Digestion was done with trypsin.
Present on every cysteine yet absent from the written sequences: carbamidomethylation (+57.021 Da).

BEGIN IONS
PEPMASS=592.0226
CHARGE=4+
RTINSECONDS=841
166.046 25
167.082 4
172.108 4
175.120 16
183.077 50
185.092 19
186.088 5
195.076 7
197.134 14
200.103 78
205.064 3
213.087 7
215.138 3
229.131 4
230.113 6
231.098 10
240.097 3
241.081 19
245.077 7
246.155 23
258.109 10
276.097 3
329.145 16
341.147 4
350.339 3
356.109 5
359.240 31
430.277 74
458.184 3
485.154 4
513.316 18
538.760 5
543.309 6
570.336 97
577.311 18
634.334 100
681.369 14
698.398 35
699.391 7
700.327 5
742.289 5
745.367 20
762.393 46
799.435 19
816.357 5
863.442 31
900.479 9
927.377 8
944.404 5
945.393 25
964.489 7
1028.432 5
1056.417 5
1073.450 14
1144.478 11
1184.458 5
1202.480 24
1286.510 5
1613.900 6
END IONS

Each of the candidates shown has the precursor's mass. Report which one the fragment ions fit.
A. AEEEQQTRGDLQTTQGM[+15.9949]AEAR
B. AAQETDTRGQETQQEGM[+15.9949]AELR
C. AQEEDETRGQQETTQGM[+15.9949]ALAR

C.

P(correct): 99%
Peak identities: 634.334 [y6], 570.336 [y6-CH4SO], 200.103 [b2], 430.277 [y4], 183.077 [b2-NH3], 762.393 [y7], 698.398 [y7-CH4SO], 359.240 [y3], 863.442 [y8], 246.155 [y2], 745.367 [y7-NH3], 513.316 [y5-CH4SO], 577.311 [y5], 175.120 [y1], 329.145 [b3], 1144.478 [b10], 231.098 [int. ET], 258.109 [int. QE], 245.077 [int. ED], 213.087 [int. ET-H2O], 964.489 [y9], 230.113 [int. TQ], 538.760 [y10-NH3++], 186.088 [int. GQ], 229.131 [y2-NH3], 172.108 [a2], 240.097 [int. QE-H2O], 458.184 [b4], 205.064 [int. GM[+15.9949]]